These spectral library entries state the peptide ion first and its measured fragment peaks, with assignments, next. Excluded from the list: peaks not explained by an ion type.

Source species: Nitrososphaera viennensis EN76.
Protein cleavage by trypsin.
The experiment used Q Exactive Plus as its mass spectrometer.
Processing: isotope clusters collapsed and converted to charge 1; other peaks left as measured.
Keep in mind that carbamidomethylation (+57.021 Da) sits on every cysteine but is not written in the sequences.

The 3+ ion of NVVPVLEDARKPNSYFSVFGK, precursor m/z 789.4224
169.13 92 int. VP-CO
186.12 631 a2
197.13 99 int. VP
204.13 20 y2
214.12 646 b2
310.21 22 int. PVL
313.19 234 b3
351.20 96 y3
450.27 10 y4
537.30 32 y5
554.28 27 int. PVLED
1018.54 28 y18-H2O^2+
1145.56 24 y10
1744.87 35 y15
1857.94 106 y16
1957.01 33 y17
2054.07 999 y18
2153.14 185 y19
How sure: 0.99

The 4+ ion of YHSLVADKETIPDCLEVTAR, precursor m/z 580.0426
173.09 24 int. TA
175.12 155 y1
213.09 275 int. PD
215.14 29 int. TI
246.16 74 y2
273.13 43 a2
301.13 461 b2
347.20 352 y3
370.15 27 b3-H2O
373.12 133 int. PDC
388.16 33 b3
446.27 769 y4
472.28 29 int. KETI
557.31 74 y5-H2O
575.31 999 y5
600.31 151 b5
620.33 48 b11-H2O^2+
620.82 31 b11-NH3^2+
629.33 37 b11^2+
688.40 209 y6
786.39 57 b7
How sure: 0.99